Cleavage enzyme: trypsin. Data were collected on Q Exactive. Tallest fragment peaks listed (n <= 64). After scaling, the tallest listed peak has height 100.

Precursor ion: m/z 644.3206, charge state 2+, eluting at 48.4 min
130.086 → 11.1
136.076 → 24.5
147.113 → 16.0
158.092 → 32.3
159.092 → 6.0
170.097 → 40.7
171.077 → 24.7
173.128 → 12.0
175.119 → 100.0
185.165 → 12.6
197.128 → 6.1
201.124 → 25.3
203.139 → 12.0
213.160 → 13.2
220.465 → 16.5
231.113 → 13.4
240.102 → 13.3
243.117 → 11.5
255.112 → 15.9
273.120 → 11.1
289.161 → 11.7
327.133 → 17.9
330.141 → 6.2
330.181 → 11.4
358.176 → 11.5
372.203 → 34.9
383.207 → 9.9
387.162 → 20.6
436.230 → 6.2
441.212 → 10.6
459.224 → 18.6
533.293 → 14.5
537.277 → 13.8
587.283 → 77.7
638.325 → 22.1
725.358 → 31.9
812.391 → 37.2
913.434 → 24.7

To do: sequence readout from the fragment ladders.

In neutral form, the 2+ precursor at m/z 644.3206 has a mass of 1286.627 Da.

y ladder from the C-terminus, baseline water + proton = 19.018:
y1 175.119: +156.101 = R
y2 289.161: +114.042 = N
y3 436.230: +147.069 = F
y4 537.277: +101.047 = T
y5 638.325: +101.048 = T
y6 725.358: +87.033 = S
y7 812.391: +87.033 = S
y8 913.434: +101.043 = T
Last y ion to MH+: 374.20 = a gap, left open

Reading, N- to C-terminus: <gap 374.20>TSSTTFNR (unresolved stretches are given as masses).

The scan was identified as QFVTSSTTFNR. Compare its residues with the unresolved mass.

374.20 = QFV (calculated 374.195)
Total: 1286.626 Da calculated, 1286.627 Da from the precursor.

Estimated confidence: 0.99
Peak identities: y1 +R at 175.119 | y2 +N at 289.161 | y3 +F at 436.230 | y4 +T at 537.277 | y5 +T at 638.325 | y6 +S at 725.358 | y7 +S at 812.391 | y8 +T at 913.434 | y1-NH3 at 158.092 | b3-NH3 at 358.176 | b4-NH3 at 459.224